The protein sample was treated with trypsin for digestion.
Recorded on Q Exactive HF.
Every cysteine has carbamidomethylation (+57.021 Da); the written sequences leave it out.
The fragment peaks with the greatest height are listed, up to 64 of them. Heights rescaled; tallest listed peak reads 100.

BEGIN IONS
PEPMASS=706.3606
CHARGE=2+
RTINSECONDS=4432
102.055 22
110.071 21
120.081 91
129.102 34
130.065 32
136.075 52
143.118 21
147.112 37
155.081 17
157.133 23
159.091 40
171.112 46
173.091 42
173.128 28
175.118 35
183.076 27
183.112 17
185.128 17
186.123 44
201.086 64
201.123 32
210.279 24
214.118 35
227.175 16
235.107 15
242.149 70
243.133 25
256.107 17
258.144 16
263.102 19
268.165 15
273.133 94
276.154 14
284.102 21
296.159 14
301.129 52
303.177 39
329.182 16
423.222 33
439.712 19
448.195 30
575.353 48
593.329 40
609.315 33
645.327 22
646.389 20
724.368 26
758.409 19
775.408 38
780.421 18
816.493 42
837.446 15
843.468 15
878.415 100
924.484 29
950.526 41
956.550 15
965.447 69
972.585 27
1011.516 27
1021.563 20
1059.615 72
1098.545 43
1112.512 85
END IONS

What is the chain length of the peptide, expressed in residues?
It contains 13 residues.

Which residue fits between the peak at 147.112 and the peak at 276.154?
The step is 129.042; glutamate (E) has residue mass 129.043 and matches it.

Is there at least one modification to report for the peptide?
Negative.

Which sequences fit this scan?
{"EALSSSLMGIFEK": "99%"}

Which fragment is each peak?
a1 102.055
imm. F 120.081
y1-H2O 129.102
y1 147.112
a2 173.091
b2-H2O 183.076
b2 201.086
y2-H2O 258.144
y2 276.154
b3-H2O 296.159
y3 423.222
y5 593.329
y6 724.368
y7 837.446
y8 924.484
y9 1011.516
y10 1098.545